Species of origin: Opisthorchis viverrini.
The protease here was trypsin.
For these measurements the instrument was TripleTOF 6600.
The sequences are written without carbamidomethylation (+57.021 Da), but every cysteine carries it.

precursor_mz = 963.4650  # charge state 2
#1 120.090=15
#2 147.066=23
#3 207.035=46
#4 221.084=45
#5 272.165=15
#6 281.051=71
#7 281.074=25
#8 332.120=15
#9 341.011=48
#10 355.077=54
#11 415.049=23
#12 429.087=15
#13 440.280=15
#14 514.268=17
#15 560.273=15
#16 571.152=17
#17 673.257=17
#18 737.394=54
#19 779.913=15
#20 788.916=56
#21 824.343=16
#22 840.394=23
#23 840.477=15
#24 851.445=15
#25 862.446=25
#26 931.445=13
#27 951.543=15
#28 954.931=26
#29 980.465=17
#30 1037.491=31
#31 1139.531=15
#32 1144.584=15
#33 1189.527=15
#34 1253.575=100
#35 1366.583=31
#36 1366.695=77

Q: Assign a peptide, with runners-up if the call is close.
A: DSFPILDTGENPEAPAPR
Estimated confidence: confident
Lower-ranked matches: -

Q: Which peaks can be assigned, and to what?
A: y2 +PR = 272.165, y7 = 737.394, y8 +N = 851.445, y9 +E = 980.465, y10 +G = 1037.491, y12 +DT = 1253.575, y13 +L = 1366.695, y15++ +PI = 788.916, y16++ +F = 862.446, b5 = 560.273, b11 = 1189.527, y15-H2O++ = 779.913, b3-H2O = 332.120, p-NH3++ = 954.931

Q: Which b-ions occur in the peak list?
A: b5 and b11.

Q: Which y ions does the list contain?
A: y2, y7, y8, y9, y10, y12, y13, y15 and y16.

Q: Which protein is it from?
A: V-type proton ATPase subunit a (T265_07972, A0A074ZFC2), residues 75 to 92 (not unique: other genes encoding it, 1).